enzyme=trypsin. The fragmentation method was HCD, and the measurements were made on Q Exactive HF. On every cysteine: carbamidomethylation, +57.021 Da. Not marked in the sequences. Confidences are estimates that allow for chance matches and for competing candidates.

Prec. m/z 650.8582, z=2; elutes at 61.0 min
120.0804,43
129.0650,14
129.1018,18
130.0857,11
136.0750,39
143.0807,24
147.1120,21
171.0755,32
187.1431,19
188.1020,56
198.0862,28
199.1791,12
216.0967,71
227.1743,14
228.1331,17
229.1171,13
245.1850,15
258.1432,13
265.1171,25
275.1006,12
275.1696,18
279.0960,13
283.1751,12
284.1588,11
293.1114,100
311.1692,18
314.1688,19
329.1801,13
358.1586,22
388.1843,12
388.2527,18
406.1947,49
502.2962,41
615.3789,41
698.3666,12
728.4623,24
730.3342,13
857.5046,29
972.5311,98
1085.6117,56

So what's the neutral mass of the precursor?
The value is 1299.702 Da, the product of (m/z − 1.00728) and 2.

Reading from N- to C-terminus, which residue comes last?
Lysine (K).

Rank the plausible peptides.
1. NTLDEILNLQK | 99%

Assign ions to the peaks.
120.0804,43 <?>
129.0650,14 <?>
129.1018,18 <y1-H2O>
130.0857,11 <y1-NH3>
136.0750,39 <?>
143.0807,24 <?>
147.1120,21 <y1>
171.0755,32 <?>
187.1431,19 <?>
188.1020,56 <a2>
198.0862,28 <b2-H2O>
199.1791,12 <internal IL-CO>
216.0967,71 <b2>
227.1743,14 <internal IL>
228.1331,17 <internal LN>
229.1171,13 <internal LD>
245.1850,15 <?>
258.1432,13 <y2-NH3>
265.1171,25 <?>
275.1006,12 <?>
275.1696,18 <y2>
279.0960,13 <?>
283.1751,12 <?>
284.1588,11 <?>
293.1114,100 <?>
311.1692,18 <b3-H2O>
314.1688,19 <?>
329.1801,13 <b3>
358.1586,22 <internal LDE>
388.1843,12 <?>
388.2527,18 <y3>
406.1947,49 <?>
502.2962,41 <y4>
615.3789,41 <y5>
698.3666,12 <?>
728.4623,24 <y6>
730.3342,13 <?>
857.5046,29 <y7>
972.5311,98 <y8>
1085.6117,56 <y9>

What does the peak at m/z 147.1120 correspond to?
The ion at m/z 147.1120 is y1, corresponding to the last residue (K), charge 1+.

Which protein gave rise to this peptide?
Centrosomal protein of 164 kDa-like (LOC116293618, A0A6P8HMI9, Actinia tenebrosa), residues 231 to 241.